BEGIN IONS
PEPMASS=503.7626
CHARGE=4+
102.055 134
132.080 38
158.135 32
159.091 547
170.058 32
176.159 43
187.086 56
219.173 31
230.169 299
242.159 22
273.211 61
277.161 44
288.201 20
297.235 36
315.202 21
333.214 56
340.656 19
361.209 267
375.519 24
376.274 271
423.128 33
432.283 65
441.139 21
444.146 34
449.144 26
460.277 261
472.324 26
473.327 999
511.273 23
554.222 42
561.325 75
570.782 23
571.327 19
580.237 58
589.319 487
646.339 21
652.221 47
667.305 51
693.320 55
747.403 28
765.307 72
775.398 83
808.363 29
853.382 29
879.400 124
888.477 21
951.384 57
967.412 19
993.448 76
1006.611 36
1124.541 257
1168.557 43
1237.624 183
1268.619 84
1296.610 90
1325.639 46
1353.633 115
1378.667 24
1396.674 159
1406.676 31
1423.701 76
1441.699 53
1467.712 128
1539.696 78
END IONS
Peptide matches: {"[TMT6plex]-MVEWLLEQGADPK[TMT6plex] + a potassium ion in place of a proton (+37.956 Da) (site open)": "probable"}
From protein: Myotrophin (NEMVEDRAFT_v1g242297, A7S233) | Protein positions: 82-94 | Measured neutral mass: 2011.021 Da
Assignments: imm. E = 102.055 | imm. W = 159.091 | whole tag = 230.169 | a1 = 333.214 | b1 = 361.209 | y1 = 376.274 | a2 = 432.283 | b2 = 460.277 | y2 = 473.327 | a3 = 561.325 | y3-NH3 = 571.327 | b3 = 589.319 | a4 = 747.403 | b4 = 775.398 | b5 = 888.477 | y7-H2O = 993.448 | y8 = 1124.541 | b7 = 1168.557 | y9 = 1237.624 | a8 = 1268.619 | b8 = 1296.610 | a9 = 1325.639 | b9 = 1353.633 | b10-H2O = 1406.676 | y10 = 1423.701 | b11 = 1539.696

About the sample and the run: Sample organism: Nematostella vectensis. Sample details: material: decellularized mesoglea (extracellular matrix). The digestion used trypsin. Analysis was carried out on Q Exactive.